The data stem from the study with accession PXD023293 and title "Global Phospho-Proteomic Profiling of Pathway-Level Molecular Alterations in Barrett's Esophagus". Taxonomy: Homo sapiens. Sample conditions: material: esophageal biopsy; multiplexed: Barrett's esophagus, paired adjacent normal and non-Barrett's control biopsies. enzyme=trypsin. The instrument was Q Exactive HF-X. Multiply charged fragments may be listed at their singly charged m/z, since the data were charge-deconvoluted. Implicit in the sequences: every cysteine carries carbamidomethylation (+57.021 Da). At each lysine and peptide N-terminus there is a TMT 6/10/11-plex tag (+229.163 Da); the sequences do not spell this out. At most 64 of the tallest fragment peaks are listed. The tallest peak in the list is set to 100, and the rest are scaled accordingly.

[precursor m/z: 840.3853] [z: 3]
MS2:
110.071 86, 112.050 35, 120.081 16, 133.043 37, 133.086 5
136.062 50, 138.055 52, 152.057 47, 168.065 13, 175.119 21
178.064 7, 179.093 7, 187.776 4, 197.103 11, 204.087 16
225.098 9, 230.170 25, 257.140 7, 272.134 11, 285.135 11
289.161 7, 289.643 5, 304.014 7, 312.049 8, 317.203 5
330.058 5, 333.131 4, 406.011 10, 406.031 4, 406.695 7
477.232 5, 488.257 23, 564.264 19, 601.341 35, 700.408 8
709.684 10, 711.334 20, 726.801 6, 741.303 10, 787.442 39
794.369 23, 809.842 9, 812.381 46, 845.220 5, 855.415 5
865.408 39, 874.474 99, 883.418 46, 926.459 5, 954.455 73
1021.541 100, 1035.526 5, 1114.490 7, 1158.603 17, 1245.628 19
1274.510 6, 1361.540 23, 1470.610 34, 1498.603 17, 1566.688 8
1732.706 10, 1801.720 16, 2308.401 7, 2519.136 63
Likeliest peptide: SCSFTAACCSHFSSVLAQNR
Certainty: 0.99
Modifications: only the fixed ones | Chemical formula: C101[13C]4H164N31[15N]O34S3 | Theoretical neutral mass: 2518.1354 Da | Share of listed intensity explained: 75% | Cleavages seen: 18 of 19 | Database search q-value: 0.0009 | Protein: Ribonuclease inhibitor (RNH1, P13489) | Location: 322-341 | Taxon: Homo sapiens | Measured neutral mass: 2518.134 Da
Ions assigned:
ion	m/z
imm. H	110.071
imm. F	120.081
imm. C(cam)	133.043
y1	175.119
internal SH-CO	197.103
internal SH	225.098
tag ion	230.170
internal HF-CO	257.140
y2-NH3	272.134
internal HF	285.135
y2	289.161
b1	317.203
b2	477.232
y4	488.257
b3	564.264
y5	601.341
y6	700.408
b4	711.334
y7	787.442
b5-H2O	794.369
b5	812.381
b6-H2O	865.408
y8	874.474
b6	883.418
a7	926.459
b7	954.455
y9	1021.541
b8	1114.490
y10	1158.603
y11	1245.628
b9	1274.510
b10	1361.540
a11	1470.610
b11	1498.603
b13	1732.706
b14-H2O	1801.720
prec	2519.136